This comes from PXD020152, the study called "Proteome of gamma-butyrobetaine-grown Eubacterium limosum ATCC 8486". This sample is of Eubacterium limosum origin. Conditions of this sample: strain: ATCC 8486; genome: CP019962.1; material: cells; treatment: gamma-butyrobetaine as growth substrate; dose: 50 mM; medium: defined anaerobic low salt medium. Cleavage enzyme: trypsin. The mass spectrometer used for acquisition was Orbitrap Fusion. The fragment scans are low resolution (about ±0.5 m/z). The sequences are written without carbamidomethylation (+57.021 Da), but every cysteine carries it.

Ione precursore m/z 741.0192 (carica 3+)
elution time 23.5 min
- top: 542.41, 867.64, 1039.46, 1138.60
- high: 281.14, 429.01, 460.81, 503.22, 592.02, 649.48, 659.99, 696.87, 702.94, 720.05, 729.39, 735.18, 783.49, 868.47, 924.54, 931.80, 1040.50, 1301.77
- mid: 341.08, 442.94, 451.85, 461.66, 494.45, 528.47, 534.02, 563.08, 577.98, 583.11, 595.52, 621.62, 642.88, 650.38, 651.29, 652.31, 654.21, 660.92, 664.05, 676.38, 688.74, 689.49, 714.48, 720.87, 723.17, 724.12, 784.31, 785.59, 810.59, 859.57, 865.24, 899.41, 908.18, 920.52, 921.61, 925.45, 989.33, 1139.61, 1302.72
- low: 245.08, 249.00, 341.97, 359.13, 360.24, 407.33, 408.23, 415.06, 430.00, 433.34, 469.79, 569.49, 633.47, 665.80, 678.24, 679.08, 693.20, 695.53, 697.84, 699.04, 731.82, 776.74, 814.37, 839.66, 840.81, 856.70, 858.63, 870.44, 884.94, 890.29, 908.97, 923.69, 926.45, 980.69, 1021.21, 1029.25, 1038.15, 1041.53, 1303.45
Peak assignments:
* 245.08 = b2
* 360.24 = b3
* 407.33 = y3
* 460.81 = b8 2+
* 494.45 = y4
* 542.41 = b9 2+
* 583.11 = b10-H2O 2+
* 592.02 = b10 2+
* 595.52 = y5
* 649.48 = b11 2+
* 652.31 = y6
* 659.99 = y18 3+
* 678.24 = b12 2+
* 702.94 = y19 3+
* 720.05 = y13 2+
* 735.18 = p-H2O 3+
* 783.49 = b7
* 784.31 = b7 isotope
* 785.59 = b14 2+
* 858.63 = y16-H2O 2+
* 867.64 = y16 2+ or y8
* 908.18 = b17 2+
* 920.52 = b8
* 921.61 = b8 isotope
* 924.54 = y9
* 925.45 = y9 isotope
* 931.80 = y17 2+
* 989.33 = y18 2+
* 1029.25 = b19-H2O 2+
* 1038.15 = b19 2+
* 1039.46 = y10
* 1040.50 = y10 isotope
* 1138.60 = y11
* 1139.61 = y11 isotope
* 1301.77 = y12
* 1302.72 = y12 isotope
Assignment: DEDKPVVHYVDGQSGTSPYK
Match confidence: 99%
Not ruled out: none
Modifications: none | Formula: C97H145N25O35 | Theoretical neutral mass: 2220.0335 Da | Precursor mass error: +1.0 ppm | Intensity explained: 58% | Cleavages seen: 14 of 19 | Observed mass: 2220.036 Da